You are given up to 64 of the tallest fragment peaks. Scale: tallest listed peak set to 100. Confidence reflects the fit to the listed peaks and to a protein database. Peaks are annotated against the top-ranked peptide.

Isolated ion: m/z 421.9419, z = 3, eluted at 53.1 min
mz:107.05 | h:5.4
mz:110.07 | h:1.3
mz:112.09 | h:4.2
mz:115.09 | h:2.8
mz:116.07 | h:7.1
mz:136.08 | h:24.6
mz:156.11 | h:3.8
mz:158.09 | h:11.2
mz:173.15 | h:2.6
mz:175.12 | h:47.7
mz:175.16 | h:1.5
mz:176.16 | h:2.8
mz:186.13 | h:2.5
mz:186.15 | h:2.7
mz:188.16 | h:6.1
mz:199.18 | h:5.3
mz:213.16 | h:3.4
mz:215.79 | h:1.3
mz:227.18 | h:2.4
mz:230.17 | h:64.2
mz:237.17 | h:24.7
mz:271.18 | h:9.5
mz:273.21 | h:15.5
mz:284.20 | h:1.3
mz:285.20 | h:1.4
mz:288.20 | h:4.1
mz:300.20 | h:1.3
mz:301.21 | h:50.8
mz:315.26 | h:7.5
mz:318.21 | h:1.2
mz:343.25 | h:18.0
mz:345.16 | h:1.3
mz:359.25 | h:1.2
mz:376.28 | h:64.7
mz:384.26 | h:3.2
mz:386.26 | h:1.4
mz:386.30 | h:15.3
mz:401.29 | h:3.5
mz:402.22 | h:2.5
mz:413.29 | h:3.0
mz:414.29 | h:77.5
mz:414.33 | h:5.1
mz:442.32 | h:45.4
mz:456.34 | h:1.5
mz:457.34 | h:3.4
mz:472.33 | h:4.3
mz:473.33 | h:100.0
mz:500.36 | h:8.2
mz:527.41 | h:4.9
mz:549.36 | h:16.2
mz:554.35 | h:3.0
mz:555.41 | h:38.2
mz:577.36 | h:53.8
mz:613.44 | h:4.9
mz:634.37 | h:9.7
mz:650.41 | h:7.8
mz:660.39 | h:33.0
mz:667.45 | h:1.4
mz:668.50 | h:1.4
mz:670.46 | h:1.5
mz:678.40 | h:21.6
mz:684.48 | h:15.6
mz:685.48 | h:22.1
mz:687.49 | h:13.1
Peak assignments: [(376.28, "y1"), (473.33, "y2"), (237.17, "y2++"), (301.21, "b1"), (414.29, "b2"), (577.36, "b3"), (678.40, "b4"), (359.25, "y1-NH3"), (285.20, "y3-NH3++"), (660.39, "b4-H2O"), (273.21, "a1"), (386.30, "a2"), (549.36, "a3"), (650.41, "a4"), (136.08, "immonium Y"), (230.17, "intact tag")]
Best hit: (tmt)-ALYTLPK(tmt)
Confidence in the match: confident
Alternative assignments: none
Theoretical neutral mass: 1262.8004 Da; Precursor error: +2.7 ppm; Share of listed intensity explained: 62%; Source protein: Nebulin (Neb, A0A571BF58); Protein positions: 5473-5479; Taxon: Mus musculus; Order taken from the database: none

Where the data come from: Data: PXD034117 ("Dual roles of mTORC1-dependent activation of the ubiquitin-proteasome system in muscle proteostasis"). Sample organism: Mus musculus. Proteomics of mouse muscle with chronic mTORC1 stimulation through muscle-specific Tsc1 deletion, with or without PKB/Akt stimulation, compared with controls. The study tests how mTORC1 drives ubiquitin-proteasome system stimulation and muscle atrophy. The sample: material: skeletal muscle. The peptides result from digestion with trypsin. Instrument for these spectra: Q Exactive HF.